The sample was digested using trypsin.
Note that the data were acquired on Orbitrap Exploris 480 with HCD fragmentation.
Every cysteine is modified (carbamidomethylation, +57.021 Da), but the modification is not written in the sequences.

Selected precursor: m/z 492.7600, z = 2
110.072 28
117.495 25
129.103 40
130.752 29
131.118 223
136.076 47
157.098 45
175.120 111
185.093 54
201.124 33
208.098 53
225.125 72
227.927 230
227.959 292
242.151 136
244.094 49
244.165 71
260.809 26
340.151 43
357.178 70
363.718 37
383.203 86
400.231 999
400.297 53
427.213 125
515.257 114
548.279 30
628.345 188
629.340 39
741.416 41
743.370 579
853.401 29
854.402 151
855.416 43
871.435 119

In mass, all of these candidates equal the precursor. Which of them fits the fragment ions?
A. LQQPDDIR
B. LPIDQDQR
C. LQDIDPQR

Candidate C, LQDIDPQR.

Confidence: 0.99
Fragment assignments: {"y1": 175.120, "y3": 400.231, "y4": 515.257, "y5": 628.345, "y6": 743.370, "y7": 871.435, "b2": 242.151, "b3": 357.178, "y3-NH3": 383.203, "y7-NH3": 854.402, "y7-H2O^2": 427.213, "b2-NH3": 225.125, "b3-NH3": 340.151, "QD internal": 244.094}